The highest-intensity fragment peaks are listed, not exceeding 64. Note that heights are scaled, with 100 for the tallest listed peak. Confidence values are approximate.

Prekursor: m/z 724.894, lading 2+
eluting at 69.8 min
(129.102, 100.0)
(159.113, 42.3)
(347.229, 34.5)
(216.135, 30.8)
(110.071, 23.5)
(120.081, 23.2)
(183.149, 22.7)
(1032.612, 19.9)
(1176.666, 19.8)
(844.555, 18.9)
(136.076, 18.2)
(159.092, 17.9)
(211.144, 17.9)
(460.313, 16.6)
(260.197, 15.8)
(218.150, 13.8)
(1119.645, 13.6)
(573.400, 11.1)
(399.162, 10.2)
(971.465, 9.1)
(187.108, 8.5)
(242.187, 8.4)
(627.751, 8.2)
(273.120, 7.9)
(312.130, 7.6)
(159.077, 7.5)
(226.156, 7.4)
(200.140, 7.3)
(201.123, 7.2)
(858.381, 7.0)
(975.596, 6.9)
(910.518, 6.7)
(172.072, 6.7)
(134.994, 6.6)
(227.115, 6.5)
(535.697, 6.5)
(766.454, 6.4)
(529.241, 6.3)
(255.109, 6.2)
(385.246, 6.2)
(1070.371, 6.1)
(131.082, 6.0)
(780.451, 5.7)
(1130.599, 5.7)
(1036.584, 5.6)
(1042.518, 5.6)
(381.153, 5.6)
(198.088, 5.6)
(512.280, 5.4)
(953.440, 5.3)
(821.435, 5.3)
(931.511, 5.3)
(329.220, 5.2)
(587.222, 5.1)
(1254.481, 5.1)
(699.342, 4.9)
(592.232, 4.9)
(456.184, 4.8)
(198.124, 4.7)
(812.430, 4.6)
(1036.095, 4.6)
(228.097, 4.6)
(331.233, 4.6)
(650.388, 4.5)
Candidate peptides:
#1 GGGTGSGMGTLLISKI: toss-up
#2 GGGTGSGMGTLLLSKI: toss-up
These differ only by I and L, which have the same mass.
Annotated peaks for the first candidate: 172.072 b3; 242.187 y2-H2O; 255.109 b4-H2O; 260.197 y2; 273.120 b4; 312.130 b5-H2O; 329.220 y3-H2O; 347.229 y3; 385.246 int GTLL; 399.162 b6-H2O; 456.184 b7-H2O; 460.313 y4; 573.400 y5; 587.222 b8-H2O; 844.555 y8; 858.381 b11-H2O; 971.465 b12-H2O; 975.596 y9; 1032.612 y10; 1119.645 y11; 1176.666 y12

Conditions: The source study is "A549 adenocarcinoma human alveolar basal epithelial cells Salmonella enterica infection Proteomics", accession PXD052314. Species in the dataset: Escherichia coli and Homo sapiens. Experimental condition: strain: A549; material: cells. The analysis was done without digesting the sample with a protease. Fragmentation was carried out by HCD, with Orbitrap Exploris 480 as the instrument.